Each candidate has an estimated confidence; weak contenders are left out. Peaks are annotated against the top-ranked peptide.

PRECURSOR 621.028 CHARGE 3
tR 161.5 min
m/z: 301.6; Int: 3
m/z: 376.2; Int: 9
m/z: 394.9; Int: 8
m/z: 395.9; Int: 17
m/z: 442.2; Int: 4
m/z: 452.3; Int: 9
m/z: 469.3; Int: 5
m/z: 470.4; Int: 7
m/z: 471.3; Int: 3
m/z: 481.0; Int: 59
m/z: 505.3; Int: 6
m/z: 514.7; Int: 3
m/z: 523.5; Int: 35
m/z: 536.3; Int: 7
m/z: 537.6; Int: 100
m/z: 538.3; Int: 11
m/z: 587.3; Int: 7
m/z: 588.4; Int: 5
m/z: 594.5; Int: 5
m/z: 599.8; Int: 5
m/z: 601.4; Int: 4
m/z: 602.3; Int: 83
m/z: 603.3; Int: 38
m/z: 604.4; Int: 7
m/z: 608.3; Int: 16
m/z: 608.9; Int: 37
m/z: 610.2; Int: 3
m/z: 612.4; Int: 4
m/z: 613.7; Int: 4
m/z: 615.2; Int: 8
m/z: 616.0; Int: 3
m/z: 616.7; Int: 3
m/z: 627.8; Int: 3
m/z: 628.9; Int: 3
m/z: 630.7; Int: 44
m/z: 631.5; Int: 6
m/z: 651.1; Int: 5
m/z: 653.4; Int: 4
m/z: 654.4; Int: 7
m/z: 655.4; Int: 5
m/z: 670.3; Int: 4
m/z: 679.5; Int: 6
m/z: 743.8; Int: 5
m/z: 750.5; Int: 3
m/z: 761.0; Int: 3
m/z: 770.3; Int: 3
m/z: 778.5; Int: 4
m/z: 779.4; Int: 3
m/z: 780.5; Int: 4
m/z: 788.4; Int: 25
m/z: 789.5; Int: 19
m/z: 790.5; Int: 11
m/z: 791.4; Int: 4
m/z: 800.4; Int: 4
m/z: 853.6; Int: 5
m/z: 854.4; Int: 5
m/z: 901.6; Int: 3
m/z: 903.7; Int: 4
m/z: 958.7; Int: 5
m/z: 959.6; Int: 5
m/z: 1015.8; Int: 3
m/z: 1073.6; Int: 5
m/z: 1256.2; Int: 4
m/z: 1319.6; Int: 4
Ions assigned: 537.6 -> b7^2+, 602.3 -> y3, 481.0 -> b6^2+, 630.7 -> b8^2+, 603.3 -> y3 M+1, 788.4 -> y4, 395.9 -> b4^2+, 452.3 -> b5^2+, 376.2 -> y1, 536.3 -> y7^2+, 505.3 -> y2, 1073.6 -> b7, 958.7 -> y6, 653.4 -> b3, 901.6 -> y5
Top candidate: [TMT6plex]-LYFHLGIWPEK[TMT6plex], 0.99
PTMs: a TMT 6/10/11-plex tag on the N-terminus and a TMT 6/10/11-plex tag on K11
Elemental formula: C87[13C]8H139N17[15N]2O19
Calculated monoisotopic mass: 1860.0704 Da
Share of listed intensity explained: 56%
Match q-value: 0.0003
Source protein: F-box only protein 21 (FBXO21, O94952)
Species: Homo sapiens

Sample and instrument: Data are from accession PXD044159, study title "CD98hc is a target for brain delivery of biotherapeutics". Taxonomy: Homo sapiens. The enzyme used for digestion was trypsin. Spectra were recorded on Orbitrap Fusion using CID fragmentation. Low-resolution MS/MS; allow 0.5 m/z on fragment masses.